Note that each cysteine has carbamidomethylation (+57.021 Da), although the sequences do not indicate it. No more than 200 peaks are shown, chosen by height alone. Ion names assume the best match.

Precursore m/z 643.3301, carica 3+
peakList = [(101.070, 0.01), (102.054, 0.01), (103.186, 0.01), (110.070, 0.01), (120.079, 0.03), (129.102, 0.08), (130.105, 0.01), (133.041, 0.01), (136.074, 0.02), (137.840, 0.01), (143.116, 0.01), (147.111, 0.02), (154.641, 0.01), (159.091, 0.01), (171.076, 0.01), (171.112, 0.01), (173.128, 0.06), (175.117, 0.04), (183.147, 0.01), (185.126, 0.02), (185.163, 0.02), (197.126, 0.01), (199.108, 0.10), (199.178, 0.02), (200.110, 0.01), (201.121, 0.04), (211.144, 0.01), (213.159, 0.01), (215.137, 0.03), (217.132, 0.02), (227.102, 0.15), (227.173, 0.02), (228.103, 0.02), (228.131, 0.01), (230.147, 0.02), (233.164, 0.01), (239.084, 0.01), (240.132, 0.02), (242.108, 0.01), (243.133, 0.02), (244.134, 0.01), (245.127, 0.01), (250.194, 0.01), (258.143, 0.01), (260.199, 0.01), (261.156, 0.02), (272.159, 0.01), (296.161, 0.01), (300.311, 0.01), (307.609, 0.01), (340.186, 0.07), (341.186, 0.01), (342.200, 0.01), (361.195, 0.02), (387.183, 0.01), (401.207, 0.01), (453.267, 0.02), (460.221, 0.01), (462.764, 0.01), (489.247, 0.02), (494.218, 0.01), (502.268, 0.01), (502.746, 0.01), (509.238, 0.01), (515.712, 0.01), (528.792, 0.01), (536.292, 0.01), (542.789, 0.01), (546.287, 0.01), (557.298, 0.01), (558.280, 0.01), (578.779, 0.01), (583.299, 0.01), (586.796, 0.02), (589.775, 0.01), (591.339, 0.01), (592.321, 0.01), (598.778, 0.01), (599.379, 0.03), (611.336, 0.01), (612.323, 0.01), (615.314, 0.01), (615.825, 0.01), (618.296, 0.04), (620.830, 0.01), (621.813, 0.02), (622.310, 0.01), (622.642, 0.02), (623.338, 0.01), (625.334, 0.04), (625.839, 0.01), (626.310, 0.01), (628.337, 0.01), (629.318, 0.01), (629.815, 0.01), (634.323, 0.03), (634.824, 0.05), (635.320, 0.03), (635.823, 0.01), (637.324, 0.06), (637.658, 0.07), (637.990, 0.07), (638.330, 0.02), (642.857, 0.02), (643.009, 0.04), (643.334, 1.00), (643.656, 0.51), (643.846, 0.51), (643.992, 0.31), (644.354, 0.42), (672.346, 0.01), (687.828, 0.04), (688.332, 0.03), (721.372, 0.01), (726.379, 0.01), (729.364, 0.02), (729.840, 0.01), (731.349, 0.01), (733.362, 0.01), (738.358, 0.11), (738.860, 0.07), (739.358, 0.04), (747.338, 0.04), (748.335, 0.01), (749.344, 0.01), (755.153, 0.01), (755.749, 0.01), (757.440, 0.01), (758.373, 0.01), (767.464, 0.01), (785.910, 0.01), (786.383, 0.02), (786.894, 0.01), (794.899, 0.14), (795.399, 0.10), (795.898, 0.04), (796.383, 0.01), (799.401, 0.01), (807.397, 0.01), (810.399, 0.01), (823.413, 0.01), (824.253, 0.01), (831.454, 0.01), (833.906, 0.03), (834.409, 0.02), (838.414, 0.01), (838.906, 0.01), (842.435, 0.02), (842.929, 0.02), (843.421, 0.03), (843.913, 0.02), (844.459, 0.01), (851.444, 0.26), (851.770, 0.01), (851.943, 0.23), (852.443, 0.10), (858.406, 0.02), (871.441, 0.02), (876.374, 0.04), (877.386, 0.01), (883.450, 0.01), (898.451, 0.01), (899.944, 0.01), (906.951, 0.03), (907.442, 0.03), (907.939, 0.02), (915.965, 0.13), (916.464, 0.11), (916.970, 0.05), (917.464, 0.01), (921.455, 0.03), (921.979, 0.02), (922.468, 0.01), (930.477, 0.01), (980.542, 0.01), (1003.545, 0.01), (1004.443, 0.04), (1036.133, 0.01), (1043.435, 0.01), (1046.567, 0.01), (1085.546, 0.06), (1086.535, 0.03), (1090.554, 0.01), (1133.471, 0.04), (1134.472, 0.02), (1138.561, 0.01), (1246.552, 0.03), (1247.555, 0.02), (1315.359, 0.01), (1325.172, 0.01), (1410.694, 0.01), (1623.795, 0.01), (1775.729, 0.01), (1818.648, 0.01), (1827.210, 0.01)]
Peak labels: y13++ at 851.444, y13++ isotope at 851.943, b2 at 227.102, y12++ at 794.899, y14++ at 915.965, y14++ isotope at 916.464, y11++ at 738.358, y12++ isotope at 795.399, y13++ 2nd isotope at 852.443, a2 at 199.108, y11++ isotope at 738.860, precursor-H2O+++ isotope at 637.658, precursor-H2O+++ 2nd isotope at 637.990, b3 at 340.186, precursor-H2O+++ at 637.324, y14++ 2nd isotope at 916.970, y12++ 2nd isotope at 795.898, y7 at 1004.443, y11++ 2nd isotope at 739.358, y4 at 618.296, y5 at 747.338, y8 at 1133.471, y1 at 175.117, y10++ at 687.828, y6 at 876.374, y9 at 1246.552, IT internal at 215.137, y14-H2O++ at 906.951, y10++ isotope at 688.332, y14-NH3++ at 907.442, TK internal at 230.147, y9 isotope at 1247.555, b4 at 453.267, y13-H2O++ at 842.435, y8 isotope at 1134.472, y2 at 361.195, LI-CO internal at 199.178, b2 isotope at 228.103, precursor-H2O+++ 3rd isotope at 638.330, y12-NH3++ at 786.383, EL internal at 243.133, LI internal at 227.173, y14-NH3++ isotope at 907.939, y13-H2O++ isotope at 842.929, y3 at 489.247, y11-H2O++ at 729.364, y5 isotope at 748.335, y7-NH3++ at 494.218, b8++ at 462.764, y12-H2O++ at 785.910, y5 2nd isotope at 749.344, imm. W at 159.091, y11-NH3++ at 729.840, a2 isotope at 200.110, y14++ 3rd isotope at 917.464, imm. E at 102.054, y3++ at 245.127, IT-H2O internal at 197.126, imm. Q at 101.070
Call: PELITKLEQEEEQWR [confident, 99%]
Monoisotopic mass: 1926.9687 Da | Precursor error: -0.1 ppm | Share of listed intensity explained: 37% | Bond coverage: 14 of 14 | Precursor neutral mass: 1926.968 Da | Stretches of unproven order: none

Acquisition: The sample: run type: standard. The spectra were recorded with HCD fragmentation. Origin: chemical peptide synthesis.